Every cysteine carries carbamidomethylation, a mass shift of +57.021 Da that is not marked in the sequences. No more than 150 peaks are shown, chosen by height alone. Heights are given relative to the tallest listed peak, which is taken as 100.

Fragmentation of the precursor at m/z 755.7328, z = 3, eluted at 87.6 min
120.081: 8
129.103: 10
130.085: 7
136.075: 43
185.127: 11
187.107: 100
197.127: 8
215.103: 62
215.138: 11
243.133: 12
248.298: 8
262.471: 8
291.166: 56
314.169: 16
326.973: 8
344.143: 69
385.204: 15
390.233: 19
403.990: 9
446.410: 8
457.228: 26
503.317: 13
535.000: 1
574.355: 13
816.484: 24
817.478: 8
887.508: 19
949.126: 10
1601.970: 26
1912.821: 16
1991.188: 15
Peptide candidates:
- DVEILTTTDYNIALEALVSGK: 90%
Modifications: none | Molecular formula: C100H165N23O36 | Share of listed intensity explained: 78% | From protein: Phosphate/phosphite/phosphonate ABC transporter, periplasmic binding protein (HMPREF9195_00024, A0AA87TFY4) | Location: 77-97 | Precursor neutral mass: 2264.177 Da | Order not shown by the fragments: D1-V2, L5-A13, L14-E15, S19-K21
Ions assigned:
187.107 a2
344.143 b3
215.103 b2
291.166 y3
136.075 immonium Y
457.228 b4
816.484 y8
390.233 y4
314.169 int(ALE)
385.204 int(ALEA)
503.317 y5
574.355 y6
243.133 int(EI)
215.138 int(LT)
185.127 int(IA)
129.103 y1-H2O
197.127 int(LT-H2O)
130.085 y1-NH3

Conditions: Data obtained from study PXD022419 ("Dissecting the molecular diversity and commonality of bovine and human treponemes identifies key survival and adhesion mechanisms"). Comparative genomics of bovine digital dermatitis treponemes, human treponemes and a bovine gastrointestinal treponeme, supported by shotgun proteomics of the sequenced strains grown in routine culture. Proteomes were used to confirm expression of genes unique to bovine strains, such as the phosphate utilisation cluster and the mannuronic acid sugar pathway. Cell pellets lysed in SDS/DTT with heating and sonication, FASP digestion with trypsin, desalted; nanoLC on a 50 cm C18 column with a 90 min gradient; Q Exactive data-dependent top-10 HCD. Experimental condition: material: cell pellet. Digestion of the proteins employed trypsin. The peptides were measured on Q Exactive.